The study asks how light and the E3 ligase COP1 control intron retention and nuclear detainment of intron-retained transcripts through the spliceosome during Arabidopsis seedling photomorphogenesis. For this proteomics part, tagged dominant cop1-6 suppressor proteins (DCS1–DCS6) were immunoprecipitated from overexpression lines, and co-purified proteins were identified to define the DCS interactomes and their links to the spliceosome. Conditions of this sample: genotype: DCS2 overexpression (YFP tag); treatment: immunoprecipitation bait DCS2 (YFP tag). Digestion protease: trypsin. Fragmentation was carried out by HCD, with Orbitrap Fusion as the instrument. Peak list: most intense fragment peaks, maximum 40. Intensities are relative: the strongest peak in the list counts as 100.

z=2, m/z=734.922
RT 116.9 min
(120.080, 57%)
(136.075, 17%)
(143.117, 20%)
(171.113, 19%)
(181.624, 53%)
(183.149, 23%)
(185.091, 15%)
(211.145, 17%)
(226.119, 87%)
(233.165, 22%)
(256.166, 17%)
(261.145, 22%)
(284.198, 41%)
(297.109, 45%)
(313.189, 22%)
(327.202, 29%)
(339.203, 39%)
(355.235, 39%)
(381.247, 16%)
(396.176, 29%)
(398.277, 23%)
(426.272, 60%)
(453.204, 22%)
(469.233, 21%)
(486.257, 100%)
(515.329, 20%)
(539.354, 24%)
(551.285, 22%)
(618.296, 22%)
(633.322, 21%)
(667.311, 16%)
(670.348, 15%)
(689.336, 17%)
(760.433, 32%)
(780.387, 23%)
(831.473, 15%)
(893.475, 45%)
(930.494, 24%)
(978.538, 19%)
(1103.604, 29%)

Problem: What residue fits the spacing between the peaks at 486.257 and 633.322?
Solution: The difference is 147.065, which corresponds to phenylalanine (F), residue mass 147.068.

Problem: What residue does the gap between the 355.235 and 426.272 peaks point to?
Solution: It works out to 71.037, which fits alanine (A) (residue mass 71.037).

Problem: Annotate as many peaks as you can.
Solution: 486.257 y4, 426.272 b5, 120.080 immonium F, 284.198 b3, 339.203 internal PQI, 355.235 b4, 930.494 y8, 539.354 b6, 398.277 a5, 261.145 y2, 469.233 y4-NH3, 633.322 y5, 143.117 a2, 171.113 b2, 256.166 internal LAA

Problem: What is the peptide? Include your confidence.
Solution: AVLAALPSIFPQIE
ID confidence: 99%
Lower-ranked matches: none found